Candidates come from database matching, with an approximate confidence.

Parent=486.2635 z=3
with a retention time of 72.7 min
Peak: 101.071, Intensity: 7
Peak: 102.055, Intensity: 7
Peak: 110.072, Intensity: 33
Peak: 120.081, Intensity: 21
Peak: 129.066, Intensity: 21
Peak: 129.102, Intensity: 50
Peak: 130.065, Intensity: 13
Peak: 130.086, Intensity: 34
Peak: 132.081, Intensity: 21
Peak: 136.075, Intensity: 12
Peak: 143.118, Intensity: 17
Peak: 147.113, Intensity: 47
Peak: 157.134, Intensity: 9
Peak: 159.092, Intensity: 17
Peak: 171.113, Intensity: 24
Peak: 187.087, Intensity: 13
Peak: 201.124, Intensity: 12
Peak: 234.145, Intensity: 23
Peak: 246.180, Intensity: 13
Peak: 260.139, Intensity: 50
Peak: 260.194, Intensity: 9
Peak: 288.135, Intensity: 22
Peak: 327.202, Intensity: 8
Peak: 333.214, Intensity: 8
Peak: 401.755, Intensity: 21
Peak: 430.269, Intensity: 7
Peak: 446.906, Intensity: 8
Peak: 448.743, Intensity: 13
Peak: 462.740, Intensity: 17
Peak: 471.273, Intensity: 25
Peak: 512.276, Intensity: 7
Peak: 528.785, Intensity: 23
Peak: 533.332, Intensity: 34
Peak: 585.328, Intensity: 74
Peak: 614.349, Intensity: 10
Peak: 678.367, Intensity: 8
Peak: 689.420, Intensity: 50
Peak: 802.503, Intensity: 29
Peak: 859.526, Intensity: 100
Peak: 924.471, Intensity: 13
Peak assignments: y_1 +K 147.113, y_2 +V 246.180, y_8^2 471.273, y_9^2 +D 528.785, y_10^2 +L 585.328, y_11^2 +W 678.367, b_2 +TW 288.135, y_1-18 129.102, y_1-17 130.086, a_2 260.139, Imm-H 110.072, Imm-W 159.092
Best match: TWLDSMARIHVK (prob. 99%)
Modified residues: none; Molecular formula: C65H105N19O17S; Explained intensity: 43%; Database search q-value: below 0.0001; Protein's organism: Mus musculus; Precursor neutral mass: 1455.769 Da; Residues whose order the peaks leave open: S5-H10

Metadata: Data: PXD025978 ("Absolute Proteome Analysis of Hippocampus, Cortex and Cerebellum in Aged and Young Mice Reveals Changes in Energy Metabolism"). Origin (species): Mus musculus. Recorded for this sample: strain: C57BL/10J; extract: SDS lysate, MED FASP LysC and trypsin digest. The digesting enzyme was trypsin. Spectra from Q Exactive HF, fragmentation method HCD.